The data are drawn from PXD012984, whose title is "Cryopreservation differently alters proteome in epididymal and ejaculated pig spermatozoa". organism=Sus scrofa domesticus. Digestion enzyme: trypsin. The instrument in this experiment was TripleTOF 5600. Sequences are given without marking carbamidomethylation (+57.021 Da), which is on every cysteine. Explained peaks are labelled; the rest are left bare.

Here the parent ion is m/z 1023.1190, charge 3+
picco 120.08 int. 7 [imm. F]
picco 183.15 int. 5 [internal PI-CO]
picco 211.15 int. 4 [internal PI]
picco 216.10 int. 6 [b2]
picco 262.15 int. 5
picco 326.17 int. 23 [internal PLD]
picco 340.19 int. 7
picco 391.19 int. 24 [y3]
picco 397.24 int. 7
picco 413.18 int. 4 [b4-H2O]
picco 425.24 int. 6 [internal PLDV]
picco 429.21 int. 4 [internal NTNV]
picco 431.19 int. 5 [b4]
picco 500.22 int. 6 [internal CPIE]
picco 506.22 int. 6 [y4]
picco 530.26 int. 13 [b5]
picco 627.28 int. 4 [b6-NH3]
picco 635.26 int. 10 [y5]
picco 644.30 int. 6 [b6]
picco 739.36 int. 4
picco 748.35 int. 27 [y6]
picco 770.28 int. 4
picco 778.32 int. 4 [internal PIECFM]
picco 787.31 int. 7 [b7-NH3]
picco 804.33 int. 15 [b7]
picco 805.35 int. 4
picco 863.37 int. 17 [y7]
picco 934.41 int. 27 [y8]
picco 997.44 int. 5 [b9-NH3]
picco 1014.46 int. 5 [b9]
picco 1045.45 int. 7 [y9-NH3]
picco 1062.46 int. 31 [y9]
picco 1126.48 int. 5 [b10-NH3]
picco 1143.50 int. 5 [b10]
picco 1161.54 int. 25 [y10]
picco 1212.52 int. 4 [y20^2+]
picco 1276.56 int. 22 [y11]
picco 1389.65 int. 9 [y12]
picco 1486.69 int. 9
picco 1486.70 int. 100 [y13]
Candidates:
* TNTNVNCPIECFMPLDVQADIEDSRE (very strong)
Modified residues: only the fixed ones
Calculated mass: 3066.3369 Da
Precursor error: -0.6 ppm
Share of listed intensity explained: 92%
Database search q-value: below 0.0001
Measured neutral mass: 3066.335 Da
Residues whose order the peaks leave open: T1-N2, T3-N4, P8-I9, C11-M13, S24-E26